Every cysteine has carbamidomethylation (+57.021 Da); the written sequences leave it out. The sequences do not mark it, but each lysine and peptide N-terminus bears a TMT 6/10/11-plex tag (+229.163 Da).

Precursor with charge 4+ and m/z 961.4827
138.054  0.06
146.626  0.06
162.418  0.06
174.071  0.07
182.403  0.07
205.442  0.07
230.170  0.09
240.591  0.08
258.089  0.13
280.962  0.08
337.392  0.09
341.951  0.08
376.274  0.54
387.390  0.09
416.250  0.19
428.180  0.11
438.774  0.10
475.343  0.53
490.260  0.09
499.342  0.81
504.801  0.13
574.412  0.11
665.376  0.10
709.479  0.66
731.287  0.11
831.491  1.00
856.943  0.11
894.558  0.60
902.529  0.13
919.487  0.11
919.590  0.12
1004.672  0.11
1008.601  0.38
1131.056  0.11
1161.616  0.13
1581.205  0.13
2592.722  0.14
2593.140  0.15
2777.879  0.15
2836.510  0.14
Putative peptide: VGLPIGQGGFGCIYLADMNSSESVGSDAPCVVK
Est. probability: 90%
Alternatives: nothing close
Theoretical neutral mass: 3841.9095 Da | Explained intensity: 66% | From protein: Serine/threonine-protein kinase VRK1 (VRK1, Q99986) | Species: Homo sapiens | Precursor neutral mass: 3841.902 Da
Peak assignments: 230.170 -> whole tag | 258.089 -> int. PC | 376.274 -> y1 | 416.250 -> y5(2+) | 475.343 -> y2 | 499.342 -> b3 | 574.412 -> y3 | 709.479 -> b5 | 831.491 -> y5 | 894.558 -> b7 | 902.529 -> y6 | 1008.601 -> b9 | 1161.616 -> y9

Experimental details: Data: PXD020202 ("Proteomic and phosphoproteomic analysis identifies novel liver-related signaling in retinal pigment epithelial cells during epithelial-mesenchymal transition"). organism=Homo sapiens. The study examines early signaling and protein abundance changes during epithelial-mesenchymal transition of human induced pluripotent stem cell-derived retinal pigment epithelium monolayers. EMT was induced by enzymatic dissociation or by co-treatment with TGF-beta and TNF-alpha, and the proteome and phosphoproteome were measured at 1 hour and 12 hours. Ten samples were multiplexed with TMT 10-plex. Recorded for this sample: strain: hiPSC-derived retinal pigment epithelium (from IMR-90 fibroblast iPSCs); material: cells. Cleaved with trypsin. The data come from Q Exactive. Charge deconvolution was applied to those fragments whose charge was readable.